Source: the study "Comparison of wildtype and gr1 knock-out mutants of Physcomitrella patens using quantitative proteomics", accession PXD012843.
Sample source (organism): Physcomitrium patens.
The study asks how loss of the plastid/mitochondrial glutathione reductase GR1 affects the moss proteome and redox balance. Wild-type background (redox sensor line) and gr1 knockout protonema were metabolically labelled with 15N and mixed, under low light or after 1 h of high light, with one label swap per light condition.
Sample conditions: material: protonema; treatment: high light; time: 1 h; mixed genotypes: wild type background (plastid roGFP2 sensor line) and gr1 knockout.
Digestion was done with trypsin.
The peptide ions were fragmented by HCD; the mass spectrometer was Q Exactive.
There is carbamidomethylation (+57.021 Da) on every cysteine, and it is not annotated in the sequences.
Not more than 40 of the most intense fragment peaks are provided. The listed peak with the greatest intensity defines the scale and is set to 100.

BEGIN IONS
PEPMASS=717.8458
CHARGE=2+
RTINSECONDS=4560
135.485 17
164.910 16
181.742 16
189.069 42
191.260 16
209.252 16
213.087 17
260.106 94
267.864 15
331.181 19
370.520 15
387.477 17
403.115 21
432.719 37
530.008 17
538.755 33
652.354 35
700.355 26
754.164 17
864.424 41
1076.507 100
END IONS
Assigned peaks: 652.354 -> y6+ | 864.424 -> y8+ +PD | 432.719 -> y8++ | 1076.507 -> y10+ +PD | 538.755 -> y10++ | 189.069 -> b2+ +GM | 260.106 -> b3+ +A | 213.087 -> internal PD
Proposed peptide: GMAVPDPDSPHGVR, probability 90%
Mods: none
Calculated monoisotopic mass: 1433.6721 Da
Explained intensity: 64%
Precursor neutral mass: 1433.677 Da